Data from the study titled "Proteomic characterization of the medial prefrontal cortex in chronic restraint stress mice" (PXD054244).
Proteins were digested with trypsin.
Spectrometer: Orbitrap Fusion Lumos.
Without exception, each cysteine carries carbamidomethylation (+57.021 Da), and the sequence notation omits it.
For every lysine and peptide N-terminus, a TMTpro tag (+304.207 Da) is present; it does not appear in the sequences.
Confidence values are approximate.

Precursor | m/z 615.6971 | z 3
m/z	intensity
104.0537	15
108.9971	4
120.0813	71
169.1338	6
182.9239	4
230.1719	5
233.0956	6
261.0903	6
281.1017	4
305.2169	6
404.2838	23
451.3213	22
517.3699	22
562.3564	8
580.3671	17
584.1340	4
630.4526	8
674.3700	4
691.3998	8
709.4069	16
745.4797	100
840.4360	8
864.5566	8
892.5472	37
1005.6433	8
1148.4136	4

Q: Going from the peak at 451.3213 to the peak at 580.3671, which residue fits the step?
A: Spacing 129.0458 -> glutamate (E), residue mass 129.0426.

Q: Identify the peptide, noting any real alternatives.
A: VLLDFLMEEK
Confidence in the match: 0.99
Also possible: -

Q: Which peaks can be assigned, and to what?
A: 451.32 is y1, 580.37 is y2, 709.41 is y3, 404.28 is b1, 517.37 is b2, 630.45 is b3, 745.48 is b4, 892.55 is b5, 562.36 is y2-18, 691.40 is y3-18, 864.56 is a5, 233.10 is ME-28 internal, 261.09 is ME internal, 104.05 is imm. M, 120.08 is imm. F, 305.22 is intact tag

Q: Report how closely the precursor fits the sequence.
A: By calculation the m/z is 615.6944, which means an error of +4.3 ppm.